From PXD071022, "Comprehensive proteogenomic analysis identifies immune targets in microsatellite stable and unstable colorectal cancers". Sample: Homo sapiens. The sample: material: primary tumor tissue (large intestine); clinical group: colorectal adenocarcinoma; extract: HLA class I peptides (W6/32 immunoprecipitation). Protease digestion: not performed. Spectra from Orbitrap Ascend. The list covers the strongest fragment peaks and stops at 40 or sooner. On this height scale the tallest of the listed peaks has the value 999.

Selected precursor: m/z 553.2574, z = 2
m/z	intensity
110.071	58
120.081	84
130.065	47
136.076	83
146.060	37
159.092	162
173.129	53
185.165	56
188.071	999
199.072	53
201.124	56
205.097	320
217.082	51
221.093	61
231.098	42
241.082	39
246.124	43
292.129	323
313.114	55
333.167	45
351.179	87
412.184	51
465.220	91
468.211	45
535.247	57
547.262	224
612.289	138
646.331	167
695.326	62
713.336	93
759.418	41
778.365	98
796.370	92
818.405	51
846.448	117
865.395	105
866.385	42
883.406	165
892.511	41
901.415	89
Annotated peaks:
immonium H: 110.071
immonium F: 120.081
immonium W: 159.092
y1: 205.097
y2: 292.129
b3-H2O: 333.167
b3: 351.179
b4: 465.220
b5: 612.289
b6-H2O: 695.326
b6: 713.336
b7-H2O: 796.370
b8-H2O: 883.406
b8: 901.415
Likeliest peptide: NVHNFTTSW [0.99]
Chemical formula: C50H68N14O15
Theoretical neutral mass: 1104.4989 Da
Intensity explained: 40%
From protein: Spectrin beta chain, non-erythrocytic 2 (SPTBN2, O15020)
Position in protein: 197-205
Protein's organism: Homo sapiens
Measured neutral mass: 1104.500 Da
Probable second peptide in the scan: EESLVARDW [z=2] - y4 547.262, y5 646.331, y6 759.418, y7 846.448